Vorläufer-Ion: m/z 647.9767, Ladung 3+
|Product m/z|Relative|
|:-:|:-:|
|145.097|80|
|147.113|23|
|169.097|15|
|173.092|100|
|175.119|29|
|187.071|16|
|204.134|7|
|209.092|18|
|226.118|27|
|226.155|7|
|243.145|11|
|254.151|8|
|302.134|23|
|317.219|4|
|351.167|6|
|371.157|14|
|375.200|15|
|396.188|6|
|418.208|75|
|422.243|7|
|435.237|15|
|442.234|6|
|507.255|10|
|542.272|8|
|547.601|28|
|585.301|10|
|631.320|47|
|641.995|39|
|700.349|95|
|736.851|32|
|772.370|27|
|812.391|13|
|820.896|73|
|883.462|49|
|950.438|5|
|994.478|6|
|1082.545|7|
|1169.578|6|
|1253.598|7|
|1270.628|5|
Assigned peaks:
m/z 147.113: y1
m/z 204.134: y2
m/z 375.200: y4
m/z 883.462: y9
m/z 442.234: y9^2
m/z 585.301: y12^2
m/z 1270.628: y13
m/z 736.851: y15^2
m/z 772.370: y16^2
m/z 820.896: y17^2
m/z 547.601: y17^3
m/z 173.092: b2
m/z 302.134: b3
m/z 145.097: a2
m/z 169.097: int(PA)
m/z 187.071: int(EG)
m/z 226.118: int(QP)
m/z 226.155: int(PK)
m/z 371.157: int(PASD)
Rank 1: TAEPASDTSAQPKGPEGNGK, probability 99%
Molecular formula: C79H128N24O33 | Precursor mass error: +0.4 ppm | Matched intensity: 57% | Bond coverage: 10 of 19 | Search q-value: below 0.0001 | Organism: Mus musculus | Residues whose order the peaks leave open: T1-A2, S6-D7, S9-Q11, P12-E16, G17-N18

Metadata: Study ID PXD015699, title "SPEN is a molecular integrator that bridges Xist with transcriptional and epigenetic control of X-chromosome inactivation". Species sampled: Mus musculus. The study asks how the Xist-binding protein SPEN mediates gene silencing during X-chromosome loss of activity in mouse embryos and embryonic stem cells. Proteomics after GFP-trap pull-down from nuclear extracts was used to identify protein partners of SPEN's SPOC domain. Digestion enzyme: trypsin. These are HCD spectra acquired on Q Exactive HF-X.